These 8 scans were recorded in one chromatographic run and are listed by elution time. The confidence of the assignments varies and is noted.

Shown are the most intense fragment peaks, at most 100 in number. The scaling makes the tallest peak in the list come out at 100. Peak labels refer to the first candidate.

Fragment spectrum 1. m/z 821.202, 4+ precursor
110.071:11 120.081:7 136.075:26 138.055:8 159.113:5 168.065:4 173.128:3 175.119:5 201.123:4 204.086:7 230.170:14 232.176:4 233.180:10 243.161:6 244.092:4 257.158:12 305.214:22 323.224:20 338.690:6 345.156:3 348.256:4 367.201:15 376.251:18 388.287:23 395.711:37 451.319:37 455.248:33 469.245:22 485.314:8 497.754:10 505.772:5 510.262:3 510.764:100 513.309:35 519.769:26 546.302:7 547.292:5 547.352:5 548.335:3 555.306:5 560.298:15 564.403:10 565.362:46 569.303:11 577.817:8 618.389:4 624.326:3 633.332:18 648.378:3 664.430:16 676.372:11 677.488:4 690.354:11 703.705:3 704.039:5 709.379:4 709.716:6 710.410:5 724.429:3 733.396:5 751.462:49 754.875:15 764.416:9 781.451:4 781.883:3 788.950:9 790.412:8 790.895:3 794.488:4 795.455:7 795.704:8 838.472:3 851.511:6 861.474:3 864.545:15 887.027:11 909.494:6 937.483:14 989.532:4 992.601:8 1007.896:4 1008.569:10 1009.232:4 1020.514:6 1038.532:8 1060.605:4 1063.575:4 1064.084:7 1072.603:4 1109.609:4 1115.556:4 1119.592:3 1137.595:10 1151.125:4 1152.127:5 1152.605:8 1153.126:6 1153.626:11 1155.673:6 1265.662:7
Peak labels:
451.319 → y1
565.362 → y2
664.430 → y3
751.462 → y4
864.545 → y5
992.601 → y6
1155.673 → y7
794.488 → y8^2+
851.511 → y9^2+
887.027 → y10^2+
1008.569 → y12^2+
1072.603 → y13^2+
376.251 → b1
513.309 → b2
257.158 → b2^2+
676.372 → b3
338.690 → b3^2+
733.396 → b4
367.201 → b4^2+
790.412 → b5
395.711 → b5^2+
937.483 → b6
469.245 → b6^2+
1038.532 → b7
519.769 → b7^2+
1137.595 → b8
569.303 → b8^2+
1265.662 → b9
633.332 → b9^2+
690.354 → b10^2+
754.875 → b11^2+
1063.575 → b14^2+
709.379 → b14^3+
547.352 → y2-18
548.335 → y2-17
1064.084 → y13-17^2+
1020.514 → b7-18
510.764 → b7-18^2+
1119.592 → b8-18
560.298 → b8-18^2+
624.326 → b9-18^2+
781.883 → b12-17^2+
348.256 → a1
485.314 → a2
648.378 → a3
909.494 → a6
1109.609 → a8
173.128 → int(TV-28)
201.123 → int(TV)
244.092 → int(NE)
618.389 → int(ANK(+304.21))
710.410 → int(NK(+304.21)Y)
724.429 → int(K(+304.21)YQ)
781.451 → int(ANK(+304.21)Y)
838.472 → int(NK(+304.21)YQ)
110.071 → Imm-H
120.081 → Imm-F
136.075 → Imm-Y
305.214 → cleaved tag
709.716 → b14^3+ 13C
Proposed sequence: (+304.21)-AHYGGFTVQNEANK(+304.21)YQISVNK(+304.21) at M+1, 99%
Elemental formula: C129[13C]21H233N33[15N]6O42; From protein: Fibrinogen beta chain (FGB, P02675); Protein's organism: Homo sapiens; Precursor neutral mass: 3280.779 Da (M+1 peak)

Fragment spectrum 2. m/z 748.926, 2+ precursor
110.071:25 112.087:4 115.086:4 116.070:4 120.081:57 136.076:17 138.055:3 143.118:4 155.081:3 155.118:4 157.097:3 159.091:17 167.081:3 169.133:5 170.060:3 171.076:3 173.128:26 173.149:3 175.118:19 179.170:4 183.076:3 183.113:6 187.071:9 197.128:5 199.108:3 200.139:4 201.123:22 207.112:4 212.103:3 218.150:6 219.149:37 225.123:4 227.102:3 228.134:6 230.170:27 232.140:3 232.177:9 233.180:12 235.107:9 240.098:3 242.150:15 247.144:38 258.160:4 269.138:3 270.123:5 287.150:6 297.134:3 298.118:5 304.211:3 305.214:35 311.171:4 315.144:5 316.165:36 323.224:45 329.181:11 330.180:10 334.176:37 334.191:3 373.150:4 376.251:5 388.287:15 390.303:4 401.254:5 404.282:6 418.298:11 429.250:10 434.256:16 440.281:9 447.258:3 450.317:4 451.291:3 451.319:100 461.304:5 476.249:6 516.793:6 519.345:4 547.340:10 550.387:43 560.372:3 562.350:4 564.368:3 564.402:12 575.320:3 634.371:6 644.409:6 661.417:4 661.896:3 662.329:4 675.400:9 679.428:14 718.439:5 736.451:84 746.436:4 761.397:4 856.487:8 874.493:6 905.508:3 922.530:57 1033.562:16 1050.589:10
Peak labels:
451.319 → y1
550.387 → y2
679.428 → y3
736.451 → y4
922.530 → y5
1050.589 → y6
247.144 → b2
334.176 → b3
447.258 → b4
575.320 → b5
761.397 → b6
661.417 → y3-18
718.439 → y4-18
905.508 → y5-17
1033.562 → y6-17
516.793 → y6-18^2+
316.165 → b3-18
429.250 → b4-18
219.149 → a2
173.128 → int(SL-28)
183.113 → int(SL-18)
187.071 → int(GE)
201.123 → int(SL)
207.112 → int(FS-28)
235.107 → int(FS)
242.150 → int(LQ)
287.150 → int(QW-28)
311.171 → int(SLQ-18)
315.144 → int(QW)
329.181 → int(SLQ)
373.150 → int(WGE)
476.249 → int(FSLQ)
120.081 → Imm-F
159.091 → Imm-W
305.214 → cleaved tag
Proposed sequence: VFSLQWGEVK(+304.21), 99%
Elemental formula: C65[13C]7H110N14[15N]2O18; From protein: Complement factor I (CFI, P05156); Protein's organism: Homo sapiens; Precursor neutral mass: 1495.837 Da

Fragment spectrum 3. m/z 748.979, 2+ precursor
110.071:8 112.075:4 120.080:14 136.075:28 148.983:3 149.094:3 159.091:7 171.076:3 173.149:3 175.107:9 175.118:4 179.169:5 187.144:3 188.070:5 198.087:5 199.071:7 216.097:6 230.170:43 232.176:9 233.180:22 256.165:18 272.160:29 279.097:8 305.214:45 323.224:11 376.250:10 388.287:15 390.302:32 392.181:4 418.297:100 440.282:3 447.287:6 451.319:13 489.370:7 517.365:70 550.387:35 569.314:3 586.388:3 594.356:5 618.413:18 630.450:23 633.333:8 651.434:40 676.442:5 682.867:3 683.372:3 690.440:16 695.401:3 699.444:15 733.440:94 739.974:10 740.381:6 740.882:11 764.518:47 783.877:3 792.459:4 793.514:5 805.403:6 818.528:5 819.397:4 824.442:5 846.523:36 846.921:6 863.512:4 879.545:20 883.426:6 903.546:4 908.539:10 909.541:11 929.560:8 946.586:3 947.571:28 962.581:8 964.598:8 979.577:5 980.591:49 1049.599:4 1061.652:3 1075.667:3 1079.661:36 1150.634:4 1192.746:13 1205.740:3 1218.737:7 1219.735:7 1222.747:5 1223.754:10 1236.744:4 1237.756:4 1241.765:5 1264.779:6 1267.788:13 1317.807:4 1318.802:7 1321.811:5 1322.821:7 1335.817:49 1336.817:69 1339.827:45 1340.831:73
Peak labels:
550.387 → y2
651.434 → y3
764.518 → y4
879.545 → y5
980.591 → y6
1079.661 → y7
418.297 → b1
517.365 → b2
618.413 → b3
733.440 → b4
846.523 → b5
947.571 → b6
690.440 → b7^2+
962.581 → y6-18
1061.652 → y7-18
929.560 → b6-18
390.302 → a1
489.370 → a2
818.528 → a5
739.974 → precursor-18^2+
305.214 → cleaved tag
Proposed sequence: (+304.21)-LVTDLTK(+304.21)V, 99%
Elemental formula: C56[13C]14H123N11[15N]4O19; Precursor neutral mass: 1495.943 Da

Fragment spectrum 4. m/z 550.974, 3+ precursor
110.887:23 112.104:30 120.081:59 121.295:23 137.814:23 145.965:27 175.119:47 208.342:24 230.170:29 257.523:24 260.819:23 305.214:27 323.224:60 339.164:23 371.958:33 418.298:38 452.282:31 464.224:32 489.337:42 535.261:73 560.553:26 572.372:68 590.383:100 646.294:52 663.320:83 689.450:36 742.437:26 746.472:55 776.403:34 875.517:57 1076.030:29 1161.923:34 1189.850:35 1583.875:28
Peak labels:
175.119 → y1
464.224 → y3
535.261 → y4
663.320 → y5
776.403 → y6
418.298 → b1
489.337 → b2
590.383 → b3
689.450 → b4
746.472 → b5
875.517 → b6
646.294 → y5-17
572.372 → b3-18
305.214 → cleaved tag
Proposed sequence: (+304.21)-LATVGELQAAW(+31.99)R, 90%
Elemental formula: C67[13C]7H120N18[15N]2O22; From protein: Versican core protein (VCAN, P13611); Protein's organism: Homo sapiens; Precursor neutral mass: 1649.900 Da

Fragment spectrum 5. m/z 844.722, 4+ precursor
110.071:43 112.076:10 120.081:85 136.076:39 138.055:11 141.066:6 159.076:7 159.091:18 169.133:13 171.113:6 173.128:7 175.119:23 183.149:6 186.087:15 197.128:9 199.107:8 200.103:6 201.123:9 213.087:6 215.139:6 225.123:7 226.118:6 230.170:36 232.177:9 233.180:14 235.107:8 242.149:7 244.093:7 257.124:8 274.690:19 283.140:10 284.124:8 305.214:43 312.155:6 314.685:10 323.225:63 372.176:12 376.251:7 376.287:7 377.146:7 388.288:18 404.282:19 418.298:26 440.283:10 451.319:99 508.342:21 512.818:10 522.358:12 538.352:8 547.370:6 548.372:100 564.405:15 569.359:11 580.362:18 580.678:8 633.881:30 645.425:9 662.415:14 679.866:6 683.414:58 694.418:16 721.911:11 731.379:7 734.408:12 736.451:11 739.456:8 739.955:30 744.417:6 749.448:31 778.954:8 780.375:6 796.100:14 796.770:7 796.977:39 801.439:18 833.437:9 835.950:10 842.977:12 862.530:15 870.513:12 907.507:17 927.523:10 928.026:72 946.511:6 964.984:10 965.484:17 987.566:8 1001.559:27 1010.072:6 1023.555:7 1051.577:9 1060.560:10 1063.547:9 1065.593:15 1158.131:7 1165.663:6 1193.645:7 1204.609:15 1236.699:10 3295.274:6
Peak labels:
451.319 → y1
548.372 → y2
274.690 → y2^2+
662.415 → y3
749.448 → y4
862.530 → y5
512.818 → b4^2+
569.359 → b5^2+
633.881 → b6^2+
683.414 → b7^2+
739.955 → b8^2+
796.977 → b9^2+
870.513 → b10^2+
928.026 → b11^2+
1001.559 → b12^2+
1065.593 → b13^2+
1158.131 → b15^2+
1193.645 → b16^2+
173.128 → int(LS-28)
186.087 → int(AN)
200.103 → int(QA)
201.123 → int(LS)
242.149 → int(QL)
257.124 → int(ANA)
377.146 → int(NFD)
120.081 → Imm-F
305.214 → cleaved tag
Proposed sequence: (+304.21)-GE(+14.02)SK(+304.21)LEVLNFDFQANAQLSNPK(+304.21), 65%
Precursor neutral mass: 3374.859 Da

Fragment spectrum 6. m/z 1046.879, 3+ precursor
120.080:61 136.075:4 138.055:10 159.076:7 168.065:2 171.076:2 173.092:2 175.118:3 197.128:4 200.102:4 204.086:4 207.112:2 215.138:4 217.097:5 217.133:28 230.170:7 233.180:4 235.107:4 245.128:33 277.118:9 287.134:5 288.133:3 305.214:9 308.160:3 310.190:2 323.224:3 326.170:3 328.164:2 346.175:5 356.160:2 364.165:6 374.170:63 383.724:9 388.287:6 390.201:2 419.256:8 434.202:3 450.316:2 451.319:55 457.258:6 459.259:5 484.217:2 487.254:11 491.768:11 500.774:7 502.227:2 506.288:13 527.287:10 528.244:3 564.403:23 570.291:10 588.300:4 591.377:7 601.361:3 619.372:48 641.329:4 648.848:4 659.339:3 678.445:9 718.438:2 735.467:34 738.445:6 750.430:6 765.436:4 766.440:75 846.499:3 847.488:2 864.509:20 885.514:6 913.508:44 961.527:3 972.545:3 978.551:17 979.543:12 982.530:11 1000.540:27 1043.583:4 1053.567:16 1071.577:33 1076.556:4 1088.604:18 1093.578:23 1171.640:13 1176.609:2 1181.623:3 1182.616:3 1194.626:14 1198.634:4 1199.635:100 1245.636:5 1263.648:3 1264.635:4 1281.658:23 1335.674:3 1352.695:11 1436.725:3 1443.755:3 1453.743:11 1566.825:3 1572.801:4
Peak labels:
451.319 → y1
564.403 → y2
678.445 → y3
735.467 → y4
864.509 → y5
978.551 → y6
1093.578 → y7
1194.626 → y8
1281.658 → y9
641.329 → y9^2+
1352.695 → y10
1453.743 → y11
1566.825 → y12
419.256 → b1
506.288 → b2
619.372 → b3
766.440 → b4
913.508 → b5
1000.540 → b6
1071.577 → b7
1199.635 → b8
1443.755 → b10
1572.801 → b11
718.438 → y4-17
846.499 → y5-18
847.488 → y5-17
961.527 → y6-17
1076.556 → y7-17
1176.609 → y8-18
1263.648 → y9-18
1264.635 → y9-17
1335.674 → y10-17
1436.725 → y11-17
601.361 → b3-18
982.530 → b6-18
1053.567 → b7-18
1181.623 → b8-18
1182.616 → b8-17
591.377 → a3
738.445 → a4
885.514 → a5
972.545 → a6
1043.583 → a7
1171.640 → a8
159.076 → int(SA)
173.092 → int(TA)
197.128 → int(IT-18)
200.102 → int(AQ)
207.112 → int(FS-28)
215.138 → int(IT)
217.097 → int(FS-18)
217.133 → int(PF-28)
235.107 → int(FS)
245.128 → int(PF)
277.118 → int(FE)
287.134 → int(SAQ)
356.160 → int(PFE-18)
374.170 → int(PFE)
390.201 → int(FEI)
434.202 → int(FSAQ)
487.254 → int(PFEI)
502.227 → int(QPFE)
588.300 → int(PFEIT)
659.339 → int(PFEITA)
120.080 → Imm-F
305.214 → cleaved tag
Proposed sequence: (+304.21)-NSLFFSAQPFEITASTN(+0.98)NEGNLK(+304.21), 75%; or (+304.21)-NSLFFSAQPFEITASTNN(+0.98)EGNLK(+304.21), 20%
The peaks do not settle the modification site.
From protein: Apolipoprotein B-100 (APOB, P04114); Protein's organism: Homo sapiens; Precursor neutral mass: 3137.615 Da

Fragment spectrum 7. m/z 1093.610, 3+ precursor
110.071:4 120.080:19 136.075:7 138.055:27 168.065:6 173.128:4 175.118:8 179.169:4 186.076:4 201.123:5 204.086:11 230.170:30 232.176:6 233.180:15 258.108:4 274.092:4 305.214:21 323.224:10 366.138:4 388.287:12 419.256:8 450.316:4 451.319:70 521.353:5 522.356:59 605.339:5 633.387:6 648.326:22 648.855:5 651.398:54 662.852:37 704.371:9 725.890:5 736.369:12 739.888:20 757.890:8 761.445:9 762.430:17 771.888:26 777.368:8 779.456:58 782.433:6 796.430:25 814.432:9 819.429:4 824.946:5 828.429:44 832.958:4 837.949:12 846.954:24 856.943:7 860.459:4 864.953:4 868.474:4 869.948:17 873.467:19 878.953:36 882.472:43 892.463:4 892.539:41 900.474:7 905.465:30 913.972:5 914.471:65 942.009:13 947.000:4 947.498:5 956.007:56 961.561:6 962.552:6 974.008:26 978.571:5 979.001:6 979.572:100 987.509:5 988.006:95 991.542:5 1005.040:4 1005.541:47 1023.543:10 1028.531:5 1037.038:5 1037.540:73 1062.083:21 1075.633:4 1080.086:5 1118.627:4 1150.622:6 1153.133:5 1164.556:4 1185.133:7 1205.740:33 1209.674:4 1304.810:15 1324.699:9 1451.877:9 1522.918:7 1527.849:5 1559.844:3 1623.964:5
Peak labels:
451.319 → y1
522.356 → y2
651.398 → y3
779.456 → y4
892.539 → y5
979.572 → y6
1205.740 → y8
1304.810 → y9
1451.877 → y10
1522.918 → y11
1623.964 → y12
419.256 → b1
648.326 → b3
777.368 → b4
1209.674 → b5
605.339 → b5^2+
1324.699 → b6
662.852 → b6^2+
736.369 → b7^2+
771.888 → b8^2+
828.429 → b9^2+
878.953 → b10^2+
914.471 → b11^2+
988.006 → b12^2+
1037.540 → b13^2+
1150.622 → b15^2+
633.387 → y3-18
761.445 → y4-18
762.430 → y4-17
961.561 → y6-18
962.552 → y6-17
1075.633 → y7-17
819.429 → b9-18^2+
869.948 → b10-18^2+
905.465 → b11-18^2+
979.001 → b12-18^2+
1028.531 → b13-18^2+
1185.133 → b16-18^2+
173.128 → int(IS-28)
201.123 → int(IS)
258.108 → int(QE)
120.080 → Imm-F
305.214 → cleaved tag
Proposed sequence: (+304.21)-NNN(+0.98)EK(+304.21)DM(+15.99)ALTAFVLISLQEAK(+304.21), 60%; or (+304.21)-NN(+0.98)NEK(+304.21)DM(+15.99)ALTAFVLISLQEAK(+304.21), 35%
The peaks do not settle the modification site.
From protein: Complement C3 (C3, P01024); Protein's organism: Homo sapiens; Precursor neutral mass: 3277.808 Da

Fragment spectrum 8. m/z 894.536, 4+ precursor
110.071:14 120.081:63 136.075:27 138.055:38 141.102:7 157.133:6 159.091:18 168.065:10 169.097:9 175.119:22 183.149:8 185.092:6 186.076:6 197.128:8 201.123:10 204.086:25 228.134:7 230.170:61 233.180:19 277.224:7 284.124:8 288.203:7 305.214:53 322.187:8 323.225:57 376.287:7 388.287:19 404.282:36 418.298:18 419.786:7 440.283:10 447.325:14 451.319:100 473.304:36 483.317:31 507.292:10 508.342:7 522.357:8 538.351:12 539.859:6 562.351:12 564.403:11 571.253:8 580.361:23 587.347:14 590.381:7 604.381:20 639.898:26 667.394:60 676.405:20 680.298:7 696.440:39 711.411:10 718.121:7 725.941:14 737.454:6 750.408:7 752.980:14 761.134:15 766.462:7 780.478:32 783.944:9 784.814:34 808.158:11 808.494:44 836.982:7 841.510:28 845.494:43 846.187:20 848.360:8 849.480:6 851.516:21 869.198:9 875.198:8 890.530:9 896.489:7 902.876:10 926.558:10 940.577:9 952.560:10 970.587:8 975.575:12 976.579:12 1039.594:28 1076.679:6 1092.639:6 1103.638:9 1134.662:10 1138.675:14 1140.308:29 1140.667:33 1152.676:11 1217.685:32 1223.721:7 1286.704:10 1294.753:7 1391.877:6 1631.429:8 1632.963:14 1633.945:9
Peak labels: -
Proposed sequence: no peptide assigned
Precursor neutral mass: 3574.115 Da

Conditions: Origin (species): Homo sapiens. Enzyme used for proteolysis: trypsin. Instrument = Orbitrap Exploris 480; fragmentation = HCD.